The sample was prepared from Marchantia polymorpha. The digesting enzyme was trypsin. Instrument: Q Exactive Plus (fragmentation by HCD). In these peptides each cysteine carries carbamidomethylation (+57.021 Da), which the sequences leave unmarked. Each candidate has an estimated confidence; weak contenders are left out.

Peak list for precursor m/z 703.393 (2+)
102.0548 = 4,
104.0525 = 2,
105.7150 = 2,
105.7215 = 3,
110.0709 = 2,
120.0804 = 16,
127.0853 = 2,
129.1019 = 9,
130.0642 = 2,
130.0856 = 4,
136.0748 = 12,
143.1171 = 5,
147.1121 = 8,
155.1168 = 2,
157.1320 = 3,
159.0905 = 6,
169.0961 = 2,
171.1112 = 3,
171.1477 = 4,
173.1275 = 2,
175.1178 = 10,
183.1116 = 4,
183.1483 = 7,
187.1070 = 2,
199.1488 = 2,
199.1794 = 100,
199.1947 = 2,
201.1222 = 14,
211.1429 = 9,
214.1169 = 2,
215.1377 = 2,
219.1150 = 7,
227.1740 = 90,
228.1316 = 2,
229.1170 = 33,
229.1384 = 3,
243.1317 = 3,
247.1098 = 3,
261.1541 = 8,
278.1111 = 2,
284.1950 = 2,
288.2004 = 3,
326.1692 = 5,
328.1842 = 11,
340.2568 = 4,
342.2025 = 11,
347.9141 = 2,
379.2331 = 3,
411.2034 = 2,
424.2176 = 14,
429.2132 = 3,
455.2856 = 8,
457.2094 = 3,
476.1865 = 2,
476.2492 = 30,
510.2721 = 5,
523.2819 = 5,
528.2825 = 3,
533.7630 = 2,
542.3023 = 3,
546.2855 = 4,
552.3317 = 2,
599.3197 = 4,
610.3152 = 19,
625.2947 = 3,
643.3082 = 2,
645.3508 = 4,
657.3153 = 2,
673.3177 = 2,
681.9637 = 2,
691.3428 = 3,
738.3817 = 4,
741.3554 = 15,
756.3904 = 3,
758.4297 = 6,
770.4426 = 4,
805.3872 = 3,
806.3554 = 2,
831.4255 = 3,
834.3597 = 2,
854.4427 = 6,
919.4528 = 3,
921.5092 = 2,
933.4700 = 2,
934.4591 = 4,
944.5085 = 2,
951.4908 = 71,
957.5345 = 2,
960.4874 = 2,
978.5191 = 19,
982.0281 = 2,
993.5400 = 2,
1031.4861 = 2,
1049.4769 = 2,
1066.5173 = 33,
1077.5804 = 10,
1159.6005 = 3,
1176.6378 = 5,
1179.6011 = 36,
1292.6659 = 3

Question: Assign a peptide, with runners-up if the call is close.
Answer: LLLDPLMSVYNK
Est. probability: 99%

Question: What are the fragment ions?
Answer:
104.0525 → immonium M
129.1019 → y1-H2O
130.0856 → y1-NH3
136.0748 → immonium Y
147.1121 → y1
169.0961 → internal SV-H2O
183.1483 → internal PL-CO
187.1070 → internal SV
199.1794 → a2
211.1429 → internal PL
227.1740 → b2
261.1541 → y2
278.1111 → internal YN
326.1692 → internal LDP
340.2568 → b3
342.2025 → internal LLD
424.2176 → y3
429.2132 → internal PLMS
455.2856 → b4
457.2094 → internal DPLM
476.2492 → y8²⁺
523.2819 → y4
528.2825 → internal PLMSV
533.7630 → y9²⁺
552.3317 → b5
610.3152 → y5
691.3428 → internal PLMSVY
741.3554 → y6
854.4427 → y7
934.4591 → y8-NH3
951.4908 → y8
1066.5173 → y9
1179.6011 → y10
Looks chimeric with: VEVVGYLVEELR/2 at m/z 702.89, with y1 175.1178, b2 229.1170, y2 288.2004, b3 328.1842, y4 546.2855, y5 645.3508, y8 978.5191, y9 1077.5804